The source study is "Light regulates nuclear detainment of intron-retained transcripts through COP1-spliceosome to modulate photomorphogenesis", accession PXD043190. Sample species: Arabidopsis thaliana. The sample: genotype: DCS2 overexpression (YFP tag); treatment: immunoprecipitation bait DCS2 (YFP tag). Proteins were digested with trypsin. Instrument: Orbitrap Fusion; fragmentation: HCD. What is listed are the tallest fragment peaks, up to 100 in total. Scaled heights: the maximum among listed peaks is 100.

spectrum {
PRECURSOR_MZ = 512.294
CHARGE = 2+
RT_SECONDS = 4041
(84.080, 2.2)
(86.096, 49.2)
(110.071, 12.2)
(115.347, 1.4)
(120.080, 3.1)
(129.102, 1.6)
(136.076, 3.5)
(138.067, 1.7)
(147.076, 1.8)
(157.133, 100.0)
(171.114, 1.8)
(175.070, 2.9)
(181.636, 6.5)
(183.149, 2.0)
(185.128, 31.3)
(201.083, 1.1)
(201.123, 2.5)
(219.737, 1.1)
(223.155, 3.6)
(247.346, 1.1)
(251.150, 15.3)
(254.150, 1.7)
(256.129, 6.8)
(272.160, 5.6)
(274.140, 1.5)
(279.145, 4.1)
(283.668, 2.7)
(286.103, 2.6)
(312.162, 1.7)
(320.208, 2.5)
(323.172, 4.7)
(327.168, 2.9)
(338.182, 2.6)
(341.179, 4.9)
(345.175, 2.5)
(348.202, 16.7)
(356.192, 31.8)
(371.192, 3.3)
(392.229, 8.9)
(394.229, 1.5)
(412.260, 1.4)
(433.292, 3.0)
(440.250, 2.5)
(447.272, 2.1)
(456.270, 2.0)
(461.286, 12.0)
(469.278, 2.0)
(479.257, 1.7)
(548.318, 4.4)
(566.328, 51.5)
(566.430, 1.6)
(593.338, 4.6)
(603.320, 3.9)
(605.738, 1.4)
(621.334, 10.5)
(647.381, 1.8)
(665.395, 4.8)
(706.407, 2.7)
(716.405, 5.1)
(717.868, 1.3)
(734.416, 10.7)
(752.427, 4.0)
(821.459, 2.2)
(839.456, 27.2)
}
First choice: AISSVPIHLS
Posterior probability: 0.99
PTMs: none; Molecular formula: C46H78N12O14; Monoisotopic mass: 1022.5760 Da; Explained intensity: 81%; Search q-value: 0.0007; Measured neutral mass: 1022.573 Da; Order not fixed by the main ion series: A1-I2, H8-S10
Peaks accounted for: 86.096 is imm L/I; 110.071 is imm H; 147.076 is SS-CO internal; 157.133 is a2; 175.070 is SS internal; 185.128 is b2; 201.123 is y2-H2O; 223.155 is IH-CO internal; 251.150 is IH internal; 254.150 is b3-H2O; 256.129 is SSV-H2O internal; 272.160 is b3; 274.140 is SSV internal; 283.668 is y5++; 338.182 is y3-H2O; 341.179 is b4-H2O; 348.202 is PIH internal; 356.192 is y3; 371.192 is SSVP internal; 394.229 is b8-H2O++; 440.250 is b5-H2O; 447.272 is VPIH internal; 461.286 is PIHL internal; 469.278 is y4; 548.318 is y5-H2O; 566.328 is y5; 647.381 is y6-H2O; 665.395 is y6; 734.416 is y7-H2O; 752.427 is y7; 821.459 is y8-H2O; 839.456 is y8